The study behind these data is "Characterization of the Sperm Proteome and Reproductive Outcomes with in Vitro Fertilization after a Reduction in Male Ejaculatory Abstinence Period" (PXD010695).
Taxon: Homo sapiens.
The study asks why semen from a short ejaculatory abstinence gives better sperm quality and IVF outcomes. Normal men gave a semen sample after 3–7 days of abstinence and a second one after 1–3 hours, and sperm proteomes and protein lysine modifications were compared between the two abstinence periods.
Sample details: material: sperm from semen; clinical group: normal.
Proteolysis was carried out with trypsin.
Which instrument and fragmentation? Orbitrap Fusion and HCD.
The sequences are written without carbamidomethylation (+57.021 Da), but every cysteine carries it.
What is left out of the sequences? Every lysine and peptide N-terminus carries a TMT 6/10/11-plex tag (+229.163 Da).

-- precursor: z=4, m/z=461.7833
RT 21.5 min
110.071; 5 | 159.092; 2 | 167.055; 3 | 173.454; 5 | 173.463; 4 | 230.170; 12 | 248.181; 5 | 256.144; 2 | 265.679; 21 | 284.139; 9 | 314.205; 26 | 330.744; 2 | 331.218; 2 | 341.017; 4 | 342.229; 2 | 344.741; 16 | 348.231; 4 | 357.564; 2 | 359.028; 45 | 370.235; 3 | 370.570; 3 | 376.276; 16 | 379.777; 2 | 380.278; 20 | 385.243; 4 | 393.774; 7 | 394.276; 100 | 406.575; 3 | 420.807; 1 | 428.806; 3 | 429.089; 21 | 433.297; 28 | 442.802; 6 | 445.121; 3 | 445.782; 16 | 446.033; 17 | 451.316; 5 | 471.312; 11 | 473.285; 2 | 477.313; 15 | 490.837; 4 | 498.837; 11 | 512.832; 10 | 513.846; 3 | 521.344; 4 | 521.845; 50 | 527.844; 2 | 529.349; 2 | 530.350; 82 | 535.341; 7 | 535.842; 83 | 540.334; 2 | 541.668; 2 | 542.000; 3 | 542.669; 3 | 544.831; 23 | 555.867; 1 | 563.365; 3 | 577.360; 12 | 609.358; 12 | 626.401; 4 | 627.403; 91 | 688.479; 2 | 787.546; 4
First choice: TKVPWM[Oxidation]PPGK (0.99)
Mods: oxidation on M6 | Elemental formula: C78[13C]12H145N16[15N]3O19S | Theoretical neutral mass: 1843.0998 Da | Error: +2.3 ppm | Backbone bonds with an ion: 9 of 9 | From protein: Outer dense fiber protein 2 (ODF2, Q5BJF6) | Location: 63-72
Peak assignments:
mz,ion
394.276,b3^2
627.403,y4
535.842,b5^2
530.350,y3
433.297,y2
314.205,y4^2
265.679,y3^2
446.033,precursor-CH4SO^4 13C
344.741,b2^2
376.276,y1
445.782,precursor-CH4SO^4
609.358,b6^2
230.170,whole tag
284.139,internal PW
442.802,b4^2
787.546,b3
256.144,internal PW-CO
159.092,W immonium
688.479,b2
331.218,b1